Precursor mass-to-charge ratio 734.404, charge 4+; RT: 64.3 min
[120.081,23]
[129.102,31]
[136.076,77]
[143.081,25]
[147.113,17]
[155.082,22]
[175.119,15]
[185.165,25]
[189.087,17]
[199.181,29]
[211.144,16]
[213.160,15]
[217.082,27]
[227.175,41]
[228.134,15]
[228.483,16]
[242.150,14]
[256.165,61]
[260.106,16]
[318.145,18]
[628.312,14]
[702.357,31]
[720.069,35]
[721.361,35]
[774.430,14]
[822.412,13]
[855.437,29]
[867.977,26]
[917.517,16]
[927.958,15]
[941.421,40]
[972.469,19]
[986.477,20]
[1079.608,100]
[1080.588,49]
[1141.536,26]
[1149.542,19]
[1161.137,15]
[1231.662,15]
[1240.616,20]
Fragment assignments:
y1 +K	147.113
y15++	867.977
y16++ +V	917.517
y19++ +PNL	1079.608
y19+++	720.069
y20++ +Y	1161.137
y20+++	774.430
b2 +AA	143.081
b3 +L	256.165
y1-H2O	129.102
y4-H2O++	242.150
internal VAG	228.134
internal AGM	260.106
imm Y	136.076
Peptide candidates:
#1 AALVAGMYPNLVHVDRENLVLTGPKEK (90%)
Explained intensity: 43%; Cleavages seen: 7 of 26; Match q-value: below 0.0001; Observed mass: 2933.587 Da

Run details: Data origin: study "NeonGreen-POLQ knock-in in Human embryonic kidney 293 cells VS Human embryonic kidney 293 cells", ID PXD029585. This sample is of Homo sapiens origin. Conditions of this sample: strain: HEK-293T; material: nuclear extract; extract: mNeonGreen-Trap immunoprecipitation. The digesting enzyme was trypsin. Spectra were acquired by HCD fragmentation; the instrument was Orbitrap Exploris 480.